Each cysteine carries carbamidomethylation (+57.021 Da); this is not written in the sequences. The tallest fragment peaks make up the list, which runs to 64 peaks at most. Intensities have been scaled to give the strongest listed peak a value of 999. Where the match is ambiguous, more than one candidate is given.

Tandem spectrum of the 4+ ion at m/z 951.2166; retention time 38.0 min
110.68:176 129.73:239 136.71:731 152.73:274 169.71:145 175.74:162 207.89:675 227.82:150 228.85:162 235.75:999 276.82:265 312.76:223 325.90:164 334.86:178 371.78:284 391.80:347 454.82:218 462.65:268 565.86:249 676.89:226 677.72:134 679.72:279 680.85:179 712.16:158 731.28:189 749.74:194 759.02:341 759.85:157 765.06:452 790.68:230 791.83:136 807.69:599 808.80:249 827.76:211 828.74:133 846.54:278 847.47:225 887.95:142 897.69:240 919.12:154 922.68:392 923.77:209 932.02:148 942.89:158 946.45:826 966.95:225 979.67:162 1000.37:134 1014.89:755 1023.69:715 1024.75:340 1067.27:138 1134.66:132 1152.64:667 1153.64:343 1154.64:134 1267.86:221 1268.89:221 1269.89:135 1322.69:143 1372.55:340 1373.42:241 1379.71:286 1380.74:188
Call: AYVGVDPVKEPIPVRPTAHYTMGGIETDQNCETR with an M+1 precursor (15%); alternatively AYVGVDPVKEPIPVR[Deamidated]PTAHYTMGGIETDQNCETR (10%)
Precursor neutral mass: 3800.837 Da (M+1 peak)
Explained peaks for the first candidate:
110.68 176 ?
129.73 239 ?
136.71 731 ?
152.73 274 ?
169.71 145 ?
175.74 162 ?
207.89 675 ?
227.82 150 ?
228.85 162 ?
235.75 999 ?
276.82 265 ?
312.76 223 ?
325.90 164 ?
334.86 178 ?
371.78 284 ?
391.80 347 ?
454.82 218 ?
462.65 268 ?
565.86 249 ?
676.89 226 ?
677.72 134 ?
679.72 279 y(5)
680.85 179 ?
712.16 158 ?
731.28 189 ?
749.74 194 ?
759.02 341 ?
759.85 157 ?
765.06 452 ?
790.68 230 ?
791.83 136 ?
807.69 599 y(6)
808.80 249 y(6) isotope
827.76 211 ?
828.74 133 ?
846.54 278 b(24)+++
847.47 225 ?
887.95 142 ?
897.69 240 ?
919.12 154 ?
922.68 392 y(7)
923.77 209 y(7) isotope
932.02 148 ?
942.89 158 ?
946.45 826 ?
966.95 225 ?
979.67 162 ?
1000.37 134 ?
1014.89 755 ?
1023.69 715 y(8)
1024.75 340 y(8) isotope
1067.27 138 ?
1134.66 132 y(9)-H2O
1152.64 667 y(9)
1153.64 343 y(9) isotope
1154.64 134 ?
1267.86 221 ?
1268.89 221 b(12) or b(24)++
1269.89 135 ?
1322.69 143 y(11)
1372.55 340 y(24)++
1373.42 241 ?
1379.71 286 y(12)
1380.74 188 y(12) isotope

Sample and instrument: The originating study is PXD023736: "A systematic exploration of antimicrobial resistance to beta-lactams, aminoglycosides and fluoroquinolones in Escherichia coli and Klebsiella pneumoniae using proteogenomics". Organism of origin: Escherichia coli. The sample: material: cell pellet; medium: Mueller-Hinton II broth; time: overnight culture. Peptides were generated by digestion with trypsin. Spectra were acquired by HCD fragmentation; the instrument was Orbitrap Fusion Lumos. Fragment tolerance: 0.5 m/z.